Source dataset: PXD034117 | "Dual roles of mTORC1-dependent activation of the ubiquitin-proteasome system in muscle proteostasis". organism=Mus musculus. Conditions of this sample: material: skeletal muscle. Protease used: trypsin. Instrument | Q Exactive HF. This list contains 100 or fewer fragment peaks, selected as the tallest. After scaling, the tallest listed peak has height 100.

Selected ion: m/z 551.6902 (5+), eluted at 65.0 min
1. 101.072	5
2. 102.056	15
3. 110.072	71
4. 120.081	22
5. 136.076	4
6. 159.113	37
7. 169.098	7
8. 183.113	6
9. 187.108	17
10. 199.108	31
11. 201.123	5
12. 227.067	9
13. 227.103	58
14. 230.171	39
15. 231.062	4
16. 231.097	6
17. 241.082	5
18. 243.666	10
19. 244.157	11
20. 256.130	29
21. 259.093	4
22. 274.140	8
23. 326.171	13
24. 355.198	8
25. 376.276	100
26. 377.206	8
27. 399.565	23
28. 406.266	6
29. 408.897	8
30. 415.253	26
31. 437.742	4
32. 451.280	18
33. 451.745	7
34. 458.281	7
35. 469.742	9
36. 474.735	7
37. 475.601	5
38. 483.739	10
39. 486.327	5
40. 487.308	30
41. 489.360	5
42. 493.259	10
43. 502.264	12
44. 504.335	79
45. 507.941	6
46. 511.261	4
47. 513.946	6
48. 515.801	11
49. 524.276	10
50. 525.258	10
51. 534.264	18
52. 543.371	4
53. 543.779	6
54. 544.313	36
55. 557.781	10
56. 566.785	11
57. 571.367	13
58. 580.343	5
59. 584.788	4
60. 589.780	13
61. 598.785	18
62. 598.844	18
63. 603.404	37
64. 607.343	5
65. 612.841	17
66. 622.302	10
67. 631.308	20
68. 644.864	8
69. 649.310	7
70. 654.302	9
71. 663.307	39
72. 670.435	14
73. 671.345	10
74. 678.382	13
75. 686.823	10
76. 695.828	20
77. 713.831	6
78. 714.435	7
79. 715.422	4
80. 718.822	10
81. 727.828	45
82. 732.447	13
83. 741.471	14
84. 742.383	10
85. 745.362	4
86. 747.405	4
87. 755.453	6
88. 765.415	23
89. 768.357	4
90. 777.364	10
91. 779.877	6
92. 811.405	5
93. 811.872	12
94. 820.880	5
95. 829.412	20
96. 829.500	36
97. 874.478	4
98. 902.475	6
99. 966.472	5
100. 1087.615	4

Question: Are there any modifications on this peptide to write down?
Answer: Yes. Modification(s): a TMT 6/10/11-plex tag on the N-terminus, oxidation on M1 and a TMT 6/10/11-plex tag on K20.

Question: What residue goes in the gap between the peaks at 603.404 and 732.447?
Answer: Gap: 129.043 | Match: glutamate (E) | Residue mass: 129.043

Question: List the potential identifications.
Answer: [TMT6plex]-M[Oxidation]FFASHTEEEVSVSVPEVQK[TMT6plex]
Estimated confidence: near certain
Runners-up: none

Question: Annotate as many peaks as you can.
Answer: 101.072 -> Q immonium; 102.056 -> E immonium; 110.072 -> H immonium; 120.081 -> F immonium; 159.113 -> internal VS-CO; 169.098 -> internal VS-H2O; 187.108 -> internal VS; 199.108 -> internal PE-CO; 227.103 -> internal PE; 230.171 -> tag ion; 231.097 -> internal TE; 241.082 -> internal EE-H2O; 244.157 -> y2-NH3(2+); 256.130 -> internal SVS-H2O; 259.093 -> internal EE; 274.140 -> internal SVS; 326.171 -> internal VPE; 376.276 -> y1; 377.206 -> b1; 415.253 -> y5(2+); 474.735 -> b6-H2O(2+); 483.739 -> b6(2+); 486.327 -> y2-H2O; 487.308 -> y2-NH3; 504.335 -> y2; 524.276 -> b2; 525.258 -> b7-H2O(2+); 534.264 -> b7(2+); 589.780 -> b8-H2O(2+); 598.785 -> b8(2+); 603.404 -> y3; 607.343 -> b3-CH4SO; 654.302 -> b9-H2O(2+); 663.307 -> b9(2+); 671.345 -> b3; 678.382 -> b4-CH4SO; 714.435 -> y4-H2O; 718.822 -> b10-H2O(2+); 727.828 -> b10(2+); 732.447 -> y4; 742.383 -> b4; 765.415 -> b5-CH4SO; 768.357 -> b11-H2O(2+); 777.364 -> b11(2+); 811.405 -> b5-H2O; 811.872 -> b12-H2O(2+); 820.880 -> b12(2+); 829.412 -> b5; 829.500 -> y5; 902.475 -> b6-CH4SO; 966.472 -> b6

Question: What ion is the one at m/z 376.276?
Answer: What appears at m/z 376.276 is y1, namely the last residue (K), charge 1+.

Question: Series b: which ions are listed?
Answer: b1, b2, b3, b4, b5, b6, b7, b8, b9, b10, b11 and b12.

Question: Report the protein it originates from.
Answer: Titin (Ttn, A2ASS6), residues 10133 to 10152.

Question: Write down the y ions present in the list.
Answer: y1, y2, y3, y4 and y5.